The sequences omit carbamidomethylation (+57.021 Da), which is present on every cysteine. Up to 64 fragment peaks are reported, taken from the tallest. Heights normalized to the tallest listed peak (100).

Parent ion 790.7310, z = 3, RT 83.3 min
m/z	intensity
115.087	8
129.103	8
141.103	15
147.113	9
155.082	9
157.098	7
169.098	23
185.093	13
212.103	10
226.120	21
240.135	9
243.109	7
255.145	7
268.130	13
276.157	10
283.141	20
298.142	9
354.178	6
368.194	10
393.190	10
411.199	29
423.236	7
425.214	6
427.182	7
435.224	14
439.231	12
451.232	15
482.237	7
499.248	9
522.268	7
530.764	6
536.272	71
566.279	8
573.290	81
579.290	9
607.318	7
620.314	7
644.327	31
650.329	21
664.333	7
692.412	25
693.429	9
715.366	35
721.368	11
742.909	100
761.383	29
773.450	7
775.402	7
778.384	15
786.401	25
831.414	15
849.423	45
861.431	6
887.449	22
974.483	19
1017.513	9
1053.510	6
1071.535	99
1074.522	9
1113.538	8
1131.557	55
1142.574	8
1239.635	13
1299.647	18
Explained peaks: y11 1071.535 | y5 573.290 | y11(2+) 536.272 | b16 1131.557 | b12 849.423 | y7 715.366 | y6 644.327 | y17(2+) 761.383 | b6 411.199 | y8 786.401 | internal PA 169.098 | y9 887.449 | b9 650.329 | internal GPA 226.120 | internal AGGP 283.141 | y10 974.483 | b18 1299.647 | internal PAGGPA 451.232 | internal PA-28 141.103 | b11 778.384 | b12-18 831.414 | y9-18(2+) 435.224 | internal PS 185.093 | y13 1239.635 | internal PAAGAA 439.231 | b6-18 393.190 | internal GGP 212.103 | internal PAAGA 368.194 | y2 276.157 | internal PSTAAA 499.248 | internal GP 155.082 | y1 147.113 | b14 1017.513 | b8 579.290 | internal APA 240.135 | internal PAE 298.142 | y1-18 129.103 | y12 1142.574 | b16-18 1113.538 | internal PAEE 427.182 | y13(2+) 620.314 | internal PS-28 157.098 | b4 243.109
What it could be:
#1 GAGGPAPAAGAAPAGGPAPSTAAAPAEEK, probability 99%
Calculated monoisotopic mass: 2369.1612 Da; Mass error: +4.2 ppm; Intensity explained: 77%; Species: Homo sapiens

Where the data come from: Species sampled: Homo sapiens. Conditions of this sample: material: colorectal tissue, microdissected cells (FFPE); clinical group: cancer. Precursors were fragmented using HCD.